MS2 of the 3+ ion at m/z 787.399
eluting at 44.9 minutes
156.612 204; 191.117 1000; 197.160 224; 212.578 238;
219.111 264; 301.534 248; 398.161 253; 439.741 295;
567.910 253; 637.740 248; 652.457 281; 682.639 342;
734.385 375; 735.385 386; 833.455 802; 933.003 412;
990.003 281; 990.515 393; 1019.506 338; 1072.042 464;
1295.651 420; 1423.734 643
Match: AFYDAQIQKLYDAVGWDKTK (0.90)
Elemental formula: C110H162N26O32
Monoisotopic mass: 2359.1848 Da
Bond coverage: 7 of 19
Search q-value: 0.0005
Protein: Cytochrome c, class I (Fjoh_1634, A5FJF1)
Location: 316-335
Organism: Flavobacterium johnsoniae
Observed mass: 2359.175 Da
Order taken from the database: A1-F2, D4-Q8, L10-Y11, D12-A13, G15-K20
Annotated peaks:
191.117	a2
833.455	y7
1423.734	y12
1295.651	y11
734.385	y6
1019.506	y9
990.003	y17^2+
219.111	b2

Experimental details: Source species: Flavobacterium johnsoniae UW101. Recorded for this sample: strain: UW101; extract: SDS-PAGE gel bands, trypsin digest. The protease used was trypsin. Run on Orbitrap Fusion Lumos.